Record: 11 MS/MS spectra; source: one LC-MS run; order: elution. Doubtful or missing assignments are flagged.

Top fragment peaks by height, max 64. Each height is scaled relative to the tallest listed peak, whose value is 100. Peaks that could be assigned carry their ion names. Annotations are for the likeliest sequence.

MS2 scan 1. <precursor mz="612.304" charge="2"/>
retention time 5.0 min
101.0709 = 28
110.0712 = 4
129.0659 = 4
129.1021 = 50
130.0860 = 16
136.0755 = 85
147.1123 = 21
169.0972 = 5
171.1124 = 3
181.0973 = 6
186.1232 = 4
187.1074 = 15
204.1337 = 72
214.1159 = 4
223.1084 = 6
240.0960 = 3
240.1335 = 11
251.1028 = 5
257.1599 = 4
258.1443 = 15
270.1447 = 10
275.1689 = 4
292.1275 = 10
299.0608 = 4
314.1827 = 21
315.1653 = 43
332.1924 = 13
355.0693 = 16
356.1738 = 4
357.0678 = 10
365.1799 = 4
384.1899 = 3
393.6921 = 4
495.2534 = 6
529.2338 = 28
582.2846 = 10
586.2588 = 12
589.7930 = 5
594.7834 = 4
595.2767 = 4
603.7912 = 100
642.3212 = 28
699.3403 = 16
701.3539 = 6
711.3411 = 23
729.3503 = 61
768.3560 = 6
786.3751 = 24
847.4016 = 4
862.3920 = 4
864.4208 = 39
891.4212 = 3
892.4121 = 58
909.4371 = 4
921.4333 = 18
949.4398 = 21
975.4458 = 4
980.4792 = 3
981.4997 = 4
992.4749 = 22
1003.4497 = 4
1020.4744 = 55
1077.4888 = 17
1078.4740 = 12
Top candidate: no reliable match

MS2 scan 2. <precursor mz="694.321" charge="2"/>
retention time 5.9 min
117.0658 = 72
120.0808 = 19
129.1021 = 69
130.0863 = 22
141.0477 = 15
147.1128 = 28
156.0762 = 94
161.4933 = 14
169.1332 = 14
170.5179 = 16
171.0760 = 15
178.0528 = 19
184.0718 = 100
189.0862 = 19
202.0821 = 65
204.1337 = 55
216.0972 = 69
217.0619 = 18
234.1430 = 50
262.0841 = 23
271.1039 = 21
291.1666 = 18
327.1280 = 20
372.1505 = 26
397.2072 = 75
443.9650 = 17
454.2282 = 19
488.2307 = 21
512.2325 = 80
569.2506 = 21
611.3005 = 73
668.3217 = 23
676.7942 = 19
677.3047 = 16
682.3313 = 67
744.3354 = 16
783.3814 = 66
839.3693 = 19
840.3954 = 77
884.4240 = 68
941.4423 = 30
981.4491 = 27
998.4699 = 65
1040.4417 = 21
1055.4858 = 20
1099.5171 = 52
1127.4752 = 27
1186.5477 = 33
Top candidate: none found

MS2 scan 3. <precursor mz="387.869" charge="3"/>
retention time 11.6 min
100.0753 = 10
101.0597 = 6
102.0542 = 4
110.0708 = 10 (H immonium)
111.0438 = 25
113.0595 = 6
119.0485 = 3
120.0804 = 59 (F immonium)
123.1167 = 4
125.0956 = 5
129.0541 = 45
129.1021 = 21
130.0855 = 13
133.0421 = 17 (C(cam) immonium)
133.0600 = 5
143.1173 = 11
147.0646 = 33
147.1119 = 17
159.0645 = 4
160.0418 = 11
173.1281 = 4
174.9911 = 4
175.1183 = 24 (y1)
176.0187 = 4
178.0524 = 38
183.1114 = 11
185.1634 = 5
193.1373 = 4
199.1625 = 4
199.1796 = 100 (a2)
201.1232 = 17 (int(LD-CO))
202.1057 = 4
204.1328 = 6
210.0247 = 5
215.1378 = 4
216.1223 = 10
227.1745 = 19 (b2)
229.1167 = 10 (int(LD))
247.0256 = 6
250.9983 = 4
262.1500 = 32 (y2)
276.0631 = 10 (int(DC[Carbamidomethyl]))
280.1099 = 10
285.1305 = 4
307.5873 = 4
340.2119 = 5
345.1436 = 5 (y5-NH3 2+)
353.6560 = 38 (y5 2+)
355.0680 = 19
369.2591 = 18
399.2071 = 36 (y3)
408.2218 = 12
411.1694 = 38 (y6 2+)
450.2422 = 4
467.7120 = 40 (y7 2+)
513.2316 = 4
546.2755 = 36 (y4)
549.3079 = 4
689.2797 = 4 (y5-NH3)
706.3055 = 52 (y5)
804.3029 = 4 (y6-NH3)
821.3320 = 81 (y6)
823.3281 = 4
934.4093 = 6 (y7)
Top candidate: LLLDC[Carbamidomethyl]FHSR as its M+1 isotope
Chance of being right: 0.99
Stretches of unproven order: none

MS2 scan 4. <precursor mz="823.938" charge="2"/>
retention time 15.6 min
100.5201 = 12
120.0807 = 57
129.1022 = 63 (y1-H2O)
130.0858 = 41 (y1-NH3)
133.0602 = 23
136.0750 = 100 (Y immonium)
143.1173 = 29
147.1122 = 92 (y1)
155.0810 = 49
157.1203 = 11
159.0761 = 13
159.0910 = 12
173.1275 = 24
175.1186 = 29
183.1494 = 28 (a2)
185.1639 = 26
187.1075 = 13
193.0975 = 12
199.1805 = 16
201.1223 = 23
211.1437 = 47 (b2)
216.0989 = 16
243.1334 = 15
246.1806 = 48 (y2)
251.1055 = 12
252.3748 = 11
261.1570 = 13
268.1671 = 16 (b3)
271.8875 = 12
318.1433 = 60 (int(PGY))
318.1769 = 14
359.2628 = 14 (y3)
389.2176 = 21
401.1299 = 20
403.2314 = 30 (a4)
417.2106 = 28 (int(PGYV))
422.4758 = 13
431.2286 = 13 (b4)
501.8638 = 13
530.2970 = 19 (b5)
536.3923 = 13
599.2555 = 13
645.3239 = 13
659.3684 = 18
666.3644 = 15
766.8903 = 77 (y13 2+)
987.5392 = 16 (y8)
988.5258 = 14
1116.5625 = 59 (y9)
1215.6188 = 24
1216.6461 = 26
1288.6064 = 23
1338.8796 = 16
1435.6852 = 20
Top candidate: LPGYVEEEQIEIVK as its M+1 isotope
Chance of being right: 0.99
Stretches of unproven order: E7-E11

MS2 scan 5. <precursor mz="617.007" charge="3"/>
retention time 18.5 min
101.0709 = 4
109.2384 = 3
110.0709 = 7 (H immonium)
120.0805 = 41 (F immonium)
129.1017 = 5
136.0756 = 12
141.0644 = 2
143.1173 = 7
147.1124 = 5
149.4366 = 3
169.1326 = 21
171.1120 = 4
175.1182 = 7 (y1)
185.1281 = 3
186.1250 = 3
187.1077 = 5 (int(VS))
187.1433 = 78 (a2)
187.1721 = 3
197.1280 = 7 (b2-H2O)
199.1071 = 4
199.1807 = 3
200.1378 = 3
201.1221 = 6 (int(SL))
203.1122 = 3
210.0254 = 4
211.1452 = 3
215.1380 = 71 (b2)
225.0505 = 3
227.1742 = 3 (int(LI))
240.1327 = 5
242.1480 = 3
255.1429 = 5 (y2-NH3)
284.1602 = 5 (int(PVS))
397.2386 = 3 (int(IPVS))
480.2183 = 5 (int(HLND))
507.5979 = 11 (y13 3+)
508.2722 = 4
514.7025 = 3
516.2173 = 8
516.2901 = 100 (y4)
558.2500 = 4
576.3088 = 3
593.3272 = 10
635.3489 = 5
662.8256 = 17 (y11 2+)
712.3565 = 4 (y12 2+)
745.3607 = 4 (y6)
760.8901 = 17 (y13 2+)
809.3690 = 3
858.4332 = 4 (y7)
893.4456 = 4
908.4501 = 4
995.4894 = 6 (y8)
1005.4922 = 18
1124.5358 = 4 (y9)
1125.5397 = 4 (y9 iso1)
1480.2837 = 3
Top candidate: TLIPVSLEHLNDPFPR as its M+1 isotope
Chance of being right: 0.99
Stretches of unproven order: T1-L2, S6-L7, N11-D12, P13-P15

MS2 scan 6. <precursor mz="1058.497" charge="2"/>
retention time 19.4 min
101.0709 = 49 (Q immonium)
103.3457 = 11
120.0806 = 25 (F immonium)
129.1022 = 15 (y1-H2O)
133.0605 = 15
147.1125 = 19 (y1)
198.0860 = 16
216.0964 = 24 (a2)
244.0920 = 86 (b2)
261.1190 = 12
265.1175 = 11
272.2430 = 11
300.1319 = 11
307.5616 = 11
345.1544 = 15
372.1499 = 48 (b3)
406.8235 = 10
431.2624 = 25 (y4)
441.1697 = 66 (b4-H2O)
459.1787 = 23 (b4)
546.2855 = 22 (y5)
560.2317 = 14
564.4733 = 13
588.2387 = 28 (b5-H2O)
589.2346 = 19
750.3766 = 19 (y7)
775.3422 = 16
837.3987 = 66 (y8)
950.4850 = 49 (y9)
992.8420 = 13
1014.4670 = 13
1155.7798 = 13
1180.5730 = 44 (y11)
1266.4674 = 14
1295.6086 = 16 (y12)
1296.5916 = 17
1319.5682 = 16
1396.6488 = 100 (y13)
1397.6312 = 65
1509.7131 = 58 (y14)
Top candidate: DQQSFITDTELSGFDGNLK as its M+1 isotope
Chance of being right: 0.99
Stretches of unproven order: D1-Q2, T9-E10, G13-F14, G16-L18

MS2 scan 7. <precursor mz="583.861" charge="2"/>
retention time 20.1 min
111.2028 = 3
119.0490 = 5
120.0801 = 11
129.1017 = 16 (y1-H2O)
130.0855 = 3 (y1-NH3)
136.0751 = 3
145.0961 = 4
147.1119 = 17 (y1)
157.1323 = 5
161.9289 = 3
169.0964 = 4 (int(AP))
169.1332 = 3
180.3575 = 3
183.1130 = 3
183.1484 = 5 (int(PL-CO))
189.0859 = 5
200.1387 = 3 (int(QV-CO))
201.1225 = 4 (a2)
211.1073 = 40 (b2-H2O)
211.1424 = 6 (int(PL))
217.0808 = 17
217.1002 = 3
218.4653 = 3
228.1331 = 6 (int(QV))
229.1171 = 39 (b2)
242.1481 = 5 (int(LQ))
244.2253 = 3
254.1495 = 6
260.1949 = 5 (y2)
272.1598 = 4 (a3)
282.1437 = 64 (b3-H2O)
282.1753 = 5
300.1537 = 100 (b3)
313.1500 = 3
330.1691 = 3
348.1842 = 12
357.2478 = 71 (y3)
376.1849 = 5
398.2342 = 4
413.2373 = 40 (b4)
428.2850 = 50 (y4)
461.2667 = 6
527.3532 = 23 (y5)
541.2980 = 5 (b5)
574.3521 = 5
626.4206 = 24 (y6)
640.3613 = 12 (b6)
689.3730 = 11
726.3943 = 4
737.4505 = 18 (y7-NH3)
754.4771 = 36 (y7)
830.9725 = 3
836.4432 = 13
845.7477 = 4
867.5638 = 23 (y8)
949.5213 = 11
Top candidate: [Formyl]-VTALQVVAPLK
Chance of being right: 0.90
Stretches of unproven order: V1-T2

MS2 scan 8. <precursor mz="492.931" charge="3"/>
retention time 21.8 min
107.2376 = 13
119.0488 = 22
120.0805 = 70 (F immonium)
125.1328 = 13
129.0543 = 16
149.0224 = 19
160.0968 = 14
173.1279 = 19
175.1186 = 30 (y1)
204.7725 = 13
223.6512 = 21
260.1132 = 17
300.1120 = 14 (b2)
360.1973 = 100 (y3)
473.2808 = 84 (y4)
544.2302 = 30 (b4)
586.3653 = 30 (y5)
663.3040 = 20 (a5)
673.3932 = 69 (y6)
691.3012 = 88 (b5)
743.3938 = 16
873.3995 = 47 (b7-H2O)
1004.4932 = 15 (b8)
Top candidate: C[Pyro-carbamidomethyl]RPFFISLLGQR
Chance of being right: 0.70
Alternative assignments: anything else - 0.30

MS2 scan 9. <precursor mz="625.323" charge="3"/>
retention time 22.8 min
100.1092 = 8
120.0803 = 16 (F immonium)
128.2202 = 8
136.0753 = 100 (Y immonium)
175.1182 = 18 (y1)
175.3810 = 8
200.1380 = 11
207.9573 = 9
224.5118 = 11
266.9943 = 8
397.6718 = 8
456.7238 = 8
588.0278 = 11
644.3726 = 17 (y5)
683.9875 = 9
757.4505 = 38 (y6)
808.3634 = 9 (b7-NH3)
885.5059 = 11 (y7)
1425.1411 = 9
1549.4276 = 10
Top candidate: TPSQTFYYQLENLLR as its M+1 isotope
Chance of being right: 0.90
Stretches of unproven order: T1-Y8, E11-L14

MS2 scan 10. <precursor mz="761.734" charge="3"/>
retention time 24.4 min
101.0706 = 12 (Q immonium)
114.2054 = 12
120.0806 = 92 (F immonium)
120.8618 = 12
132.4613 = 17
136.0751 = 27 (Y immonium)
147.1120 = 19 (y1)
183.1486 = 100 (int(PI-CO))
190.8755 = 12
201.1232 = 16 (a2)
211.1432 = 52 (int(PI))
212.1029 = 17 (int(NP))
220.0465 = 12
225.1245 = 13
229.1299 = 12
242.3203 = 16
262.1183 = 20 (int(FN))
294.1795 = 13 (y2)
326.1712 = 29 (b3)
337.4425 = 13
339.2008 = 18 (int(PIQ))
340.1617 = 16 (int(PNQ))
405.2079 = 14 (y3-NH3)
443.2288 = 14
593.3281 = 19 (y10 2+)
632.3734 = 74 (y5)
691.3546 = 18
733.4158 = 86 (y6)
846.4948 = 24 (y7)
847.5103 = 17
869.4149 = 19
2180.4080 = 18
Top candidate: LDPIYSFFNPNQITPIQFK as its M+1 isotope
Chance of being right: 0.90
Stretches of unproven order: L1-P3, I4-N9, P10-Q12, P15-Q17

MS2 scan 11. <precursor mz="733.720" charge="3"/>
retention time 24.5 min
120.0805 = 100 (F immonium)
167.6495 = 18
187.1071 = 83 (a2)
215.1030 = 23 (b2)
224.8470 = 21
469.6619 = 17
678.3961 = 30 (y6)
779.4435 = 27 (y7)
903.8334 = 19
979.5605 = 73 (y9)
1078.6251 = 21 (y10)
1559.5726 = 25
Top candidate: DVFTSDIDNLVSLTPIGHVR as its M+1 isotope
Chance of being right: 0.90
Stretches of unproven order: D1-V2, F3-L10, S12-L13, P15-R20

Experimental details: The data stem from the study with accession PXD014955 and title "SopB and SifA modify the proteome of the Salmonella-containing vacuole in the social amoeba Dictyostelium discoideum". Species in the dataset: Dictyostelium discoideum and Salmonella enterica subsp. enterica serovar Typhimurium str. 14028S. The sample: fraction: gel slice 3. Protein cleavage by trypsin. Instrument: Q Exactive, HCD.